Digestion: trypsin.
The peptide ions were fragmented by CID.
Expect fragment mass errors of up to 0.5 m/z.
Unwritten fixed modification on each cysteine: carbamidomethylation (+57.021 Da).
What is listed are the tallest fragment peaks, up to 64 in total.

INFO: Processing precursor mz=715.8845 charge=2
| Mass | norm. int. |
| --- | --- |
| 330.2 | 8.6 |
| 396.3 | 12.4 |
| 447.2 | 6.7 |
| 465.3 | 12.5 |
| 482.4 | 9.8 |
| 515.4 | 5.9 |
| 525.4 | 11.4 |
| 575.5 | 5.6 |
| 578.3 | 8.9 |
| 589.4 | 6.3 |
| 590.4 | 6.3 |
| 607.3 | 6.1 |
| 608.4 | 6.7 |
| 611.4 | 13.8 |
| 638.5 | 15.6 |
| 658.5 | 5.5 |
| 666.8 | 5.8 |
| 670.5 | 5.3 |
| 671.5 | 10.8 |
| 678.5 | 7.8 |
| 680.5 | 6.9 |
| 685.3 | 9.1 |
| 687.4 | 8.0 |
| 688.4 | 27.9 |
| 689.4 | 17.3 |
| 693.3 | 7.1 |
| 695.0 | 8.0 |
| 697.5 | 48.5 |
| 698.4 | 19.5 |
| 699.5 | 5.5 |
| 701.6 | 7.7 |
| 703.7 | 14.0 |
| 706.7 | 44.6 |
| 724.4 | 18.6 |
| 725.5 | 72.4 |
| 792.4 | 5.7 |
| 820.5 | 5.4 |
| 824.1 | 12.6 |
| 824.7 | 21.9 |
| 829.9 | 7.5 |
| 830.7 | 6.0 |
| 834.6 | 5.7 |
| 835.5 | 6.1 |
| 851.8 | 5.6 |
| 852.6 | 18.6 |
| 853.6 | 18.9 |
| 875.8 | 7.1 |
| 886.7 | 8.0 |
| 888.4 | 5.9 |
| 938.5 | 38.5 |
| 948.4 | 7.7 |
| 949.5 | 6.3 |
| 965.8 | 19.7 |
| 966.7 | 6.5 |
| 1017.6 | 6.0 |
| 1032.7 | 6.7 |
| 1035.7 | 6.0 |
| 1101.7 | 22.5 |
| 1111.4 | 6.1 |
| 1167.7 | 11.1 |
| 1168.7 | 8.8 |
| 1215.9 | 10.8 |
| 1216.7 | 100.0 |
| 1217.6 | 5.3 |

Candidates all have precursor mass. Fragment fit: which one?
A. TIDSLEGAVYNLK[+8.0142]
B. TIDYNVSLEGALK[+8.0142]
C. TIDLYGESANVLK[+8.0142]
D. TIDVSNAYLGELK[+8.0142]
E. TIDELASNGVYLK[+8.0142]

B. Matched b and y ion counts: 5 for A, 13 for B, 5 for C, 5 for D and 5 for E.

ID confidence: 99%
Identified fragments: 330.2 [b3], 396.3 [y4], 465.3 [a4], 525.4 [y5], 589.4 [b5-18], 607.3 [b5], 638.5 [y6], 678.5 [a6], 688.4 [b6-18], 706.7 [p-18^2+], 725.5 [y7], 824.7 [y8], 938.5 [y9], 1017.6 [b9-18], 1035.7 [b9], 1101.7 [y10], 1216.7 [y11], 1217.6 [y11 13C]